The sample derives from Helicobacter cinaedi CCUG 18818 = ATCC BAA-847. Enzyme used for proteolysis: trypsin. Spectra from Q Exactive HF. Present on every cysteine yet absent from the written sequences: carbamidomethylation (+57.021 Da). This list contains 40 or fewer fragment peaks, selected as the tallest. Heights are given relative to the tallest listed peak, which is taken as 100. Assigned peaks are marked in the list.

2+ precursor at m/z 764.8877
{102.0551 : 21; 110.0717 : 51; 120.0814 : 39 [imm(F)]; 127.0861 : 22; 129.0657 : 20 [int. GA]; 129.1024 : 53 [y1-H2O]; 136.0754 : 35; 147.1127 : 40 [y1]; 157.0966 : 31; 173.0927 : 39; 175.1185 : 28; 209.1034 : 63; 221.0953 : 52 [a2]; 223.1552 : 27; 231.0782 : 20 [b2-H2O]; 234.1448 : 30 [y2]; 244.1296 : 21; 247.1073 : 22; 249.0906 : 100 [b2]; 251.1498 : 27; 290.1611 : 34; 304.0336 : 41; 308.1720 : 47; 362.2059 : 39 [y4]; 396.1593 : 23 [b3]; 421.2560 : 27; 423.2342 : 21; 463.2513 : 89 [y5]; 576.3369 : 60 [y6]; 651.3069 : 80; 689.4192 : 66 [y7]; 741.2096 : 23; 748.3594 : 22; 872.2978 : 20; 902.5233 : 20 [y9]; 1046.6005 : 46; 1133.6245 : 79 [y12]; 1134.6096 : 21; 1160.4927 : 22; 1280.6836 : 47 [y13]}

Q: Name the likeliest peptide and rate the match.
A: M[Oxidation]TFSGSNVLITGASK
Assignment confidence: secure, 99%
Also possible: none